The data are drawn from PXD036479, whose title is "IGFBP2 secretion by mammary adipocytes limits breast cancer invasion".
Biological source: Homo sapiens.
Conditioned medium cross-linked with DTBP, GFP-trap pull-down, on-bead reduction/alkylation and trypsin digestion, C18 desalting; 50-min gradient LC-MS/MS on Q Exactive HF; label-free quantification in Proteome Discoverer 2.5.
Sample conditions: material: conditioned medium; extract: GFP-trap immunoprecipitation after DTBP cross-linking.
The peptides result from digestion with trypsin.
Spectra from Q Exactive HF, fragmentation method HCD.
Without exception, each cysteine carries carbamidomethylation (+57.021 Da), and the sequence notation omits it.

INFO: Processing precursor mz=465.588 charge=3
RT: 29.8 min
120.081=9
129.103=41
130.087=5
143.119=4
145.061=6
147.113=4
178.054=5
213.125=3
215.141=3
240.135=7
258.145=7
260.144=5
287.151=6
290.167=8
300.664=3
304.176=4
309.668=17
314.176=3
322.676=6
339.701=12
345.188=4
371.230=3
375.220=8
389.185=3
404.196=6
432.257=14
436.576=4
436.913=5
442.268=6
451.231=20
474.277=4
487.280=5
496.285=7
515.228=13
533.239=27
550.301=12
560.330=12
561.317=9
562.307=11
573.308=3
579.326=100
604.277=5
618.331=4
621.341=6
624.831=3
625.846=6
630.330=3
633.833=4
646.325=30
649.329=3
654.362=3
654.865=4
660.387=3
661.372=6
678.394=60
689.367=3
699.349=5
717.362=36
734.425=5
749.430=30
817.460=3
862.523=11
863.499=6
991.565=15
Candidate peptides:
1) SGMKELAVFREK (near certain)
Modified residues: none
Chemical formula: C61H103N17O18S
Calculated mass: 1393.7388 Da
Share of listed intensity explained: 79%
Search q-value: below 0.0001
Source protein: Insulin-like growth factor-binding protein 2 (IGFBP2, P18065)
Location: 183-194
Organism: Homo sapiens
Precursor neutral mass: 1393.742 Da
Order taken from the database: R10-E11
Peak annotations: 147.113 is y1, 432.257 is y3, 579.326 is y4, 290.167 is y4(2+), 678.394 is y5, 339.701 is y5(2+), 749.430 is y6, 375.220 is y6(2+), 862.523 is y7, 991.565 is y8, 496.285 is y8(2+), 560.330 is y9(2+), 625.846 is y10(2+), 654.362 is y11(2+), 436.576 is y11(3+), 145.061 is b2, 404.196 is b4, 533.239 is b5, 646.325 is b6, 717.362 is b7, 624.831 is b11(2+), 129.103 is y1-H2O, 130.087 is y1-NH3, 258.145 is y2-H2O, 561.317 is y4-H2O, 660.387 is y5-H2O, 661.372 is y5-NH3, 487.280 is y8-H2O(2+), 515.228 is b5-H2O, 699.349 is b7-H2O, 618.331 is a6, 689.367 is a7, 260.144 is int MK, 304.176 is int FR, 371.230 is int KEL, 389.185 is int MKE, 442.268 is int KELA, 120.081 is immonium F, 436.913 is y11(3+) 13C, 654.865 is y11(2+) 13C